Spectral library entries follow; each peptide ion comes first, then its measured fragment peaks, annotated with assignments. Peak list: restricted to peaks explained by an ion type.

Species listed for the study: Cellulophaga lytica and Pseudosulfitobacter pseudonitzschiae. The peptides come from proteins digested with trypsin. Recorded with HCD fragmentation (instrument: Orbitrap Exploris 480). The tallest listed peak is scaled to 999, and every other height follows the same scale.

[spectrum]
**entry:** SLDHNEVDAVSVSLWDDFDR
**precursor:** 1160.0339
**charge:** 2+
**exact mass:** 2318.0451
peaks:
(110.071 : 253) (imm. H)
(175.119 : 406) (y1)
(253.093 : 90) (int DH)
(425.215 : 318) (a4)
(437.215 : 388) (y3)
(453.209 : 427) (b4)
(552.242 : 396) (y4)
(567.252 : 483) (b5)
(667.268 : 241) (y5)
(696.295 : 733) (b6)
(767.373 : 90) (a7)
(795.364 : 594) (b7)
(853.348 : 321) (y6)
(910.391 : 529) (b8)
(966.434 : 168) (y7)
(981.429 : 445) (b9)
(1002.456 : 275) (y17(2+))
(1002.962 : 391) (y17(2+) isotope)
(1053.465 : 714) (y8)
(1059.982 : 143) (y18(2+))
(1080.497 : 547) (b10)
(1149.520 : 102) (b11-H2O)
(1151.029 : 245) (prec-H2O(2+))
(1167.533 : 99) (b11)
(1239.567 : 999) (y10)
(1248.592 : 155) (b12-H2O)
(1266.590 : 94) (b12)
(1338.635 : 298) (y11)
(1409.677 : 450) (y12)
(1524.698 : 469) (y13)
(1752.820 : 129) (y15)
(1866.842 : 140) (y16)
Confidence in the match: 99%